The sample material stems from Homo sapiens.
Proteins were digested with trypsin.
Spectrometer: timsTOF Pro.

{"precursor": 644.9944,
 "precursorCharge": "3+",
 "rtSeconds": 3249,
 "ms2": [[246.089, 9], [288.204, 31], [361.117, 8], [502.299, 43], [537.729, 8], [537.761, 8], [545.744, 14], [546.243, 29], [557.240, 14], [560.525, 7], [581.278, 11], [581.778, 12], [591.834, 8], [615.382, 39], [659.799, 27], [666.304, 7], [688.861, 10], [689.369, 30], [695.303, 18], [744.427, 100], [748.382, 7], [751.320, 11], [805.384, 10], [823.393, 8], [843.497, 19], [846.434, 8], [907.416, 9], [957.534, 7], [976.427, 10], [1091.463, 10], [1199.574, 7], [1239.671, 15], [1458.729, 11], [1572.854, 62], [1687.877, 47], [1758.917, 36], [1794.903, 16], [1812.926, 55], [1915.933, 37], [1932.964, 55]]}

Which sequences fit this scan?
#1 C[Propionamide]ADPVHGPQNVEIVDIR [very strong]

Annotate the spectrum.
b2: 246.089
y2: 288.204
b3: 361.117
y4: 502.299
b10++: 545.744
b5: 557.240
y10++: 591.834
y5: 615.382
b12++: 659.799
y12++: 688.861
y6: 744.427
b7: 751.320
b15++: 823.393
y7: 843.497
y8: 957.534
b9: 976.427
y11: 1239.671
y14: 1572.854
y15: 1687.877
y16: 1758.917
p: 1932.964

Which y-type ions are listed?
y2, y4, y5, y6, y7, y8, y10, y11, y12, y14, y15 and y16.

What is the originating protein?
Receptor-type tyrosine-protein phosphatase T (PTPRT, O14522), residues 383 to 399.

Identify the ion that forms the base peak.
Peak at m/z 744.427, assigned y6: the last 6 residues (EIVDIR), charge 1+.

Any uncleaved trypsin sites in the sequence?
None.